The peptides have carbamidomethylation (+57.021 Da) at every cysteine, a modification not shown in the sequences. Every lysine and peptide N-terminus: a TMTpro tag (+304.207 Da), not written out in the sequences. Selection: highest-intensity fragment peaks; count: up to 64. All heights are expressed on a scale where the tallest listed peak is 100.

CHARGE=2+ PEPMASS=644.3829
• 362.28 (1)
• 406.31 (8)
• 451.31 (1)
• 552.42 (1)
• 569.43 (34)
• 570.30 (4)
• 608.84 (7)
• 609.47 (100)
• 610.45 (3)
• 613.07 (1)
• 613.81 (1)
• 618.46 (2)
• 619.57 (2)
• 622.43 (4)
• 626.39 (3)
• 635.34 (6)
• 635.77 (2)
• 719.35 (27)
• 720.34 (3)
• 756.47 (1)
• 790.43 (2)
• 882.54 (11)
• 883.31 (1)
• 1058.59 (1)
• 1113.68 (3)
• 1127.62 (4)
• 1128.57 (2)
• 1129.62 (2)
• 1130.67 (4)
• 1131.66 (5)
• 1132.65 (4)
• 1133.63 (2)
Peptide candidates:
1. TPTDAPILR - 99%
Modified residues: only the fixed ones | Formula: C51[13C]7H99N13[15N]2O17 | Calculated mass: 1286.7519 Da | Mass error: -0.5 ppm | Intensity explained: 39% | Bond coverage: 4 of 8 | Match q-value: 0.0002 | Order not fixed by the main ion series: P2-D4, P6-L8
Matched peaks: 406.31: b1, 569.43: y5, 570.30: y5 iso1, 635.34: precursor-18^2, 719.35: b4, 720.34: b4 iso1, 790.43: b5, 882.54: y8, 1113.68: b8

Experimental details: Source organism: Streptomyces formicae. Sample details: material: whole-cell biomass; medium: SFM agar; time: 5 days growth. Digestion was done with trypsin. The fragmentation method was CID, and the measurements were made on Orbitrap Eclipse. Fragment tolerance: 0.5 m/z.